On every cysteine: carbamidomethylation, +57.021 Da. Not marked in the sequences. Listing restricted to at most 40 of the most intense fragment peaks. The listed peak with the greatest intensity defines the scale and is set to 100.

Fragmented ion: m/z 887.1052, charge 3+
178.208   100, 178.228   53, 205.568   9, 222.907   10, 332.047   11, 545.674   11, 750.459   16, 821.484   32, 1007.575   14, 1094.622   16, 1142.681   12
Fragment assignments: 750.459 -> y6; 821.484 -> y7; 1007.575 -> y9; 1094.622 -> y10
Best candidate: SENLGQGDK(+114.04)PDYFSSVATVVYLR 0.60
Precursor neutral mass: 2658.294 Da

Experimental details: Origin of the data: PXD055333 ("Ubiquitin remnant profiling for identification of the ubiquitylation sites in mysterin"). Biological source: Homo sapiens. Experimental condition: strain: HEK293T; material: cells; genotype: mysterin RING finger and RZ finger mutant (H4014N/H4509A) overexpression; extract: K-ε-GG ubiquitin remnant peptide enrichment. The digestion used trypsin. Fragmentation by HCD; spectra measured on Orbitrap Fusion Lumos.